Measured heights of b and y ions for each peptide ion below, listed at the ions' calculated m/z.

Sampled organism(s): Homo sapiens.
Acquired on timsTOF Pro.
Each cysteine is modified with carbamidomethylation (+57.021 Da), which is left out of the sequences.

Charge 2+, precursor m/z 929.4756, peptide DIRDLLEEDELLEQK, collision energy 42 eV
500.246   46 (b4+) | 517.298   41 (y4+)
613.330   29 (b5+) | 630.382   82 (y5+)
726.414   76 (b6+) | 759.425   74 (y6+)
855.457   100 (b7+) | 1228.569   32 (b10+)
1341.653   54 (b11+) | 1358.705   28 (y11+)
1454.737   74 (b12+) | 1583.780   28 (b13+)

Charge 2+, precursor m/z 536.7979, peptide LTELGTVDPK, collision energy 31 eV
244.166   66 (y2+) | 344.182   27 (b3+)
359.193   30 (y3+) | 457.266   17 (b4+)
458.261   20 (y4+) | 514.287   15 (b5+)
559.309   15 (y5+) | 615.335   14 (b6+)
616.330   100 (y6+) | 714.403   7 (b7+)
729.414   66 (y7+) | 829.430   11 (b8+)
858.457   62 (y8+) | 959.504   12 (y9+)

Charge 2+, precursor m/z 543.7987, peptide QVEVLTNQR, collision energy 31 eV
357.177   24 (b3+) | 417.220   54 (y3+)
518.268   100 (y4+) | 631.352   95 (y5+)
730.421   41 (y6+) | 859.463   90 (y7+)
958.532   28 (y8+)

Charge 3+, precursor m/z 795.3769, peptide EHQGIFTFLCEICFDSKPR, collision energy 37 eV
267.109   53 (b2+) | 272.172   34 (y2+)
395.167   45 (b3+) | 452.189   60 (b4+)
487.299   94 (y4+) | 511.758   92 (y8++)
537.274   69 (b9++) | 565.273   34 (b5+)
576.279   35 (y9++) | 602.326   42 (y5+)
656.295   14 (y10++) | 712.341   40 (b6+)
749.394   79 (y6+) | 813.389   35 (b7+)
836.895   43 (y13++) | 909.425   31 (y7+)
910.429   100 (y14++) | 960.457   20 (b8+)
995.482   56 (y16++) | 1022.509   25 (y8+)
1059.511   27 (y17++) | 1073.542   31 (b9+)
1151.551   27 (y9+) | 1311.582   44 (y10+)
1362.615   45 (b11+)

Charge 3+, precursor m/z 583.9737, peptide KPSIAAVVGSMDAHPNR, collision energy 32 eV
289.162   42 (y2+) | 386.215   54 (y3+)
420.693   100 (y7++) | 492.719   84 (y9++)
521.292   41 (b11++) | 523.274   43 (y4+)
542.254   47 (y10++) | 568.345   47 (b6+)
594.311   26 (y5+) | 662.825   54 (y13++)
667.414   54 (b7+) | 709.338   26 (y6+)
766.482   44 (b8+) | 811.409   84 (y16++)
840.378   36 (y7+) | 927.410   35 (y8+)
984.432   60 (y9+) | 1083.500   81 (y10+)
1156.603   38 (b12+)

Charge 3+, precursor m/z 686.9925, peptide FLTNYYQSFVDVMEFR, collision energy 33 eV
639.314   49 (b5+) | 796.366   100 (y6+)
802.377   71 (b6+) | 895.434   76 (y7+)
1017.468   83 (b8+) | 1129.535   48 (y9+)

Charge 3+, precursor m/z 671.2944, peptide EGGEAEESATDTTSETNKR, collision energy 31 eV
417.257   46 (y3+) | 444.173   28 (b5+)
518.305   34 (y4+) | 576.778   58 (y10++)
612.297   41 (y11++) | 655.813   100 (y12++)
720.334   83 (y13++) | 734.379   25 (y6+)
784.855   46 (y14++) | 820.374   18 (y15++)
835.427   31 (y7+) | 913.406   46 (y17++)
936.474   48 (y8+) | 941.917   38 (y18++)
1051.501   33 (y9+)